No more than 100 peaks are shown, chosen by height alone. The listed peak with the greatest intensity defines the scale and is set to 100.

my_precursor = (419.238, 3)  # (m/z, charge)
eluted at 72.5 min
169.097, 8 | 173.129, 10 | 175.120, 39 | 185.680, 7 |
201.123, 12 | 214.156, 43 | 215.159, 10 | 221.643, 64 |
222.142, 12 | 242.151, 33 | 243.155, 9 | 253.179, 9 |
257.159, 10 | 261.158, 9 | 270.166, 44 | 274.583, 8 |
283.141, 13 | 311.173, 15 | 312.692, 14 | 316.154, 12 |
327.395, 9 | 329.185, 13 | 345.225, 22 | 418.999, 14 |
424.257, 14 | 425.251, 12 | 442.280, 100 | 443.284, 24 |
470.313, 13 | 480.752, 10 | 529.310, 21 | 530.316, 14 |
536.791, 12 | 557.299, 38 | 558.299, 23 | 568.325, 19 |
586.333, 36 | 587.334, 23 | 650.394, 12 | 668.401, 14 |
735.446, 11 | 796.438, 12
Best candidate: (+57.02)-IASIDIGSPAVR (prob. 0.75)
Neutral mass: 1254.692 Da
What each peak is: 175.120 = y1 +R, 345.225 = y3 +AV, 442.280 = y4 +P, 221.643 = y4++, 529.310 = y5 +S, 586.333 = y6 +G, 242.151 = b2 +(+57.02)-IA, 329.185 = b3 +S, 557.299 = b5 +ID, 257.159 = y2-NH3, 425.251 = y4-NH3, 568.325 = y6-H2O, 796.438 = y8-H2O, 311.173 = b3-H2O, 424.257 = b4-H2O, 214.156 = a2, 169.097 = int. PA, 173.129 = int. SI-CO, 201.123 = int. SI, 316.154 = int. SID, 215.159 = a2 isotope, 243.155 = b2 isotope, 443.284 = y4 isotope, 530.316 = y5 isotope, 558.299 = b5 isotope, 587.334 = y6 isotope

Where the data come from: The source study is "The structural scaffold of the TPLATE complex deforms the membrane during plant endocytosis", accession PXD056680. organism=Arabidopsis thaliana. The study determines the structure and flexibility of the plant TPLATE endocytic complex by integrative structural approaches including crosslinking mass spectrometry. Proteins were digested with trypsin.